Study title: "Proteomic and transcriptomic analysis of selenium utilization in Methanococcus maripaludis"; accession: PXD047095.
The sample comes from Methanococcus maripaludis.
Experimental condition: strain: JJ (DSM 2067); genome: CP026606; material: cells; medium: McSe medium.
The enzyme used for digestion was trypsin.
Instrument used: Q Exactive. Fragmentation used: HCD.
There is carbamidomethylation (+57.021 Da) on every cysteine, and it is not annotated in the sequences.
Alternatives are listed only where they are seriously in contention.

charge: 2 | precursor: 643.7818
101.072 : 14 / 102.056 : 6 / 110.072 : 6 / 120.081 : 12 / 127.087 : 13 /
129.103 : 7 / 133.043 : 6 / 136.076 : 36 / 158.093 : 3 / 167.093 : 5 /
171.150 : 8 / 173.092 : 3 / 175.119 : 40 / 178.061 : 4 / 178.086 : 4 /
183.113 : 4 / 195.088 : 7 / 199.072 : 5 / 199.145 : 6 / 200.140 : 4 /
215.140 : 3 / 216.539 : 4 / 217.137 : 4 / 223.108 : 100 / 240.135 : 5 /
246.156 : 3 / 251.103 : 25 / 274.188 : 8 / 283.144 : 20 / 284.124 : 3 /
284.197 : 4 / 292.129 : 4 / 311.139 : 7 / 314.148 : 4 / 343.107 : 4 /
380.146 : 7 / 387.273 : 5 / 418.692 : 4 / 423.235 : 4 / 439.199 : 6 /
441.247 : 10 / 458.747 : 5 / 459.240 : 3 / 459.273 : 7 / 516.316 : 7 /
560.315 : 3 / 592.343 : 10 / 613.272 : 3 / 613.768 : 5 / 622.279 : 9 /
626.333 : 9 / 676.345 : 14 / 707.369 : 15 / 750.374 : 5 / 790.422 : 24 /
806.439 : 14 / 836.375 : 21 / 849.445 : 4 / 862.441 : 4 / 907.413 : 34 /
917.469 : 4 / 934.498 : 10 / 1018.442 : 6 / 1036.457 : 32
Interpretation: SYEACCEIVR
Posterior probability: 0.99
Lower-ranked matches: none found
Elemental formula: C52H83N15O19S2 | Share of listed intensity explained: 52% | Cleavages seen: 8 of 9 | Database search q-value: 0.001
Assignments: 102.056 imm. E | 133.043 imm. C(cam) | 136.076 imm. Y | 158.093 y1-NH3 | 175.119 y1 | 223.108 a2 | 251.103 b2 | 274.188 y2 | 380.146 b3 | 387.273 y3 | 418.692 y6++ | 516.316 y4 | 676.345 y5 | 836.375 y6 | 907.413 y7 | 1018.442 y8-H2O | 1036.457 y8